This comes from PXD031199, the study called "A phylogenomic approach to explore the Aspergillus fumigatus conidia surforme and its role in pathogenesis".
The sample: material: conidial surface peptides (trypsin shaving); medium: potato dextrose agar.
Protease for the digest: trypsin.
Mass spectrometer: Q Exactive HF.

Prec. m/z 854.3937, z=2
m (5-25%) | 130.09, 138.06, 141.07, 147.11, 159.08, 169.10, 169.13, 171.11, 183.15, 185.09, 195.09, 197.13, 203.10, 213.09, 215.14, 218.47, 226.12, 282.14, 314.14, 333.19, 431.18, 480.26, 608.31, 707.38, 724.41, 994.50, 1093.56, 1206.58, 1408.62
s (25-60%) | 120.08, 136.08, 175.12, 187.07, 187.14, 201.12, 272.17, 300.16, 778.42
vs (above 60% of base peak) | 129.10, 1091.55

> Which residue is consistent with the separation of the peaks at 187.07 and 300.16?
Gap of 113.09 observed, consistent with residue mass 113.08 for leucine or isoleucine (L/I).

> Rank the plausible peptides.
DALSDDPSEAVQFASR, probability 0.99

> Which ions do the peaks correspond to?
120.08 Imm-F, 159.08 a2, 171.11 AV internal, 175.12 y1, 185.09 PS internal, 187.07 b2, 201.12 LS internal, 213.09 DP internal, 282.14 b3-H2O, 300.16 b3, 333.19 y3, 431.18 LSDD internal, 480.26 y4, 608.31 y5, 707.38 y6, 778.42 y7, 994.50 y9, 1091.55 y10, 1206.58 y11